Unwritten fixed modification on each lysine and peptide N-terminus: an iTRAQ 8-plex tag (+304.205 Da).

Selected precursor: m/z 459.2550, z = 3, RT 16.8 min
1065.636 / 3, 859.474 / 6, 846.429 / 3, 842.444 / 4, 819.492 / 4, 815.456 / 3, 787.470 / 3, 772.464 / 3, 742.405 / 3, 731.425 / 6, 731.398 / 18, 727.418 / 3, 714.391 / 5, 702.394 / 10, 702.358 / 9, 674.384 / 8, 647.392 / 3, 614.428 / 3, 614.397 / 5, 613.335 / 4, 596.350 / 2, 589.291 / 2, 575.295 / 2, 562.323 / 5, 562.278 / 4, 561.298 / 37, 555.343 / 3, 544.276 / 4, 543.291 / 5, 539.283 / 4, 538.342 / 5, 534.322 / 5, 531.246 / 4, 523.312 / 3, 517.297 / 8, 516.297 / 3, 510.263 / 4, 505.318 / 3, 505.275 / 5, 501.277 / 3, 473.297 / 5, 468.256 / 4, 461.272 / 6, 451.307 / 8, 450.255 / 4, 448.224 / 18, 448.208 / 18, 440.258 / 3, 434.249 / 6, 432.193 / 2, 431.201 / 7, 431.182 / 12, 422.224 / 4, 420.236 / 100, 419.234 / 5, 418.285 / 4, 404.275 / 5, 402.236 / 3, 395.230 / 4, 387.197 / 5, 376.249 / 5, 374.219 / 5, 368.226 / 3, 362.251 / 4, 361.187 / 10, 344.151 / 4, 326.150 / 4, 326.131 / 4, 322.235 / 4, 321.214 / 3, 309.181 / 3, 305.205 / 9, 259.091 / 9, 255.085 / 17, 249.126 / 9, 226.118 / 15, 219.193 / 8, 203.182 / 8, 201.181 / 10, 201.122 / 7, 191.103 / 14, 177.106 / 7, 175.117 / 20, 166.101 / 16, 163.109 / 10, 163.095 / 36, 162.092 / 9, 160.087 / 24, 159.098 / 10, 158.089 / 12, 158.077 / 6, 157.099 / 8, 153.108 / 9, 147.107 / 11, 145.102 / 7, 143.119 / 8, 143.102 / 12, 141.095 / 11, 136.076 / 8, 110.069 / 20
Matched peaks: 420.236 (b1+); 561.298 (y5+); 175.117 (y1+); 448.208 (y4+); 731.398 (y7+); 431.182 (y4-NH3+); 361.187 (y3+); 517.297 (b2+); 674.384 (y6+); 859.474 (y8+); 714.391 (y7-NH3+); 543.291 (y5-H2O+); 544.276 (y5-NH3+); 344.151 (y3-NH3+); 842.444 (y8-NH3+); 815.456 (b5+)
Top candidate: DPQGIISGER 99%
Chemical formula: C51[13C]7H98N17[15N]O20
Calculated mass: 1374.7410 Da
Mass error: +1.6 ppm
Intensity explained: 31%
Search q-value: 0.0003
Residues the ladder does not order: G8-E9

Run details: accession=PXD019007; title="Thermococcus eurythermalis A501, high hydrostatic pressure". The sample is from Thermococcus eurythermalis. Digestion was done with trypsin. Recorded on TripleTOF 5600.